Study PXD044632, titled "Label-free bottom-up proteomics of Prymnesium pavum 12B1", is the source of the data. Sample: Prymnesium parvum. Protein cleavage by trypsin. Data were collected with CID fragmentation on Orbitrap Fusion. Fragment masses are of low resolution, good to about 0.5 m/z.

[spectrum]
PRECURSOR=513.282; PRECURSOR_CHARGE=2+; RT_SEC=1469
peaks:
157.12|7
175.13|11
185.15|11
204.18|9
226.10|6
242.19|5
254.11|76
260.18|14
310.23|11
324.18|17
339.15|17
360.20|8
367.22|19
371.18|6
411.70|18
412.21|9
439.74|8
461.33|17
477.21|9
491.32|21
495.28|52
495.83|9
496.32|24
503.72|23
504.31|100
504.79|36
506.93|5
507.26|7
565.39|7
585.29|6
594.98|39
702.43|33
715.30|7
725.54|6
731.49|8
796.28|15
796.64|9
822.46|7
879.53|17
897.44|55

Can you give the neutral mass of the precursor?
1024.549 Da, obtained as 2 × (m/z − 1.00728).

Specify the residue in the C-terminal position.
It is lysine (K).

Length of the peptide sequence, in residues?
A total of 10 residues.

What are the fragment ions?
y2+ = 204.18, y5+ = 491.32, y7+ = 725.54, y8+ = 796.28, y9+ = 897.44, b8+ = 822.46, b9+ = 879.53, b4-NH3+ = 371.18, a4+ = 360.20, a5+ = 507.26, precursor-H2O++ = 504.31

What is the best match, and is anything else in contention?
1. KTASFSSIGK (confidence 99%)